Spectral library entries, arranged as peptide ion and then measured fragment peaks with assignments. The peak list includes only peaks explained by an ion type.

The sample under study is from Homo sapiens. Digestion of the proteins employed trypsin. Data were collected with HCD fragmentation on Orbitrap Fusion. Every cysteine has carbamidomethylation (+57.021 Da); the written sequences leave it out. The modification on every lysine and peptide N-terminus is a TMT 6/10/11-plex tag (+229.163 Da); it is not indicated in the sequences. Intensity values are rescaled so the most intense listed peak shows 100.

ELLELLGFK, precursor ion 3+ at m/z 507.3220
102.055 4 imm E
120.081 10 imm F
171.113 2 internal LG
230.170 8 whole tag
262.176 2 y2²⁺
359.213 4 b1
376.275 32 y1
444.300 2 a2
472.297 13 b2
523.344 25 y2
580.366 94 y3
585.381 19 b3
686.430 6 a4
693.450 15 y4
714.424 100 b4
799.514 5 a5
806.532 2 y5
809.495 2 b5-H2O
827.508 55 b5
940.590 2 b6
997.612 4 b7
P(correct): 99%

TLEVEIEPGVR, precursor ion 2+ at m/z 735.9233
155.081 5 internal PG
175.119 24 y1
230.170 26 whole tag
254.150 7 internal PGV
303.223 8 a1
331.218 19 b1
411.235 30 y4-NH3
428.261 100 y4
444.302 10 b2
545.349 5 a3
573.348 25 b3
670.389 19 y6
672.413 16 b4
726.917 16 p-H2O²⁺
799.432 9 y7
801.456 50 b5
898.500 20 y8
914.539 28 b6
1015.586 7 a7
1027.543 15 y9
1043.583 76 b7
1140.626 24 b8
1197.651 5 b9
P(correct): 99%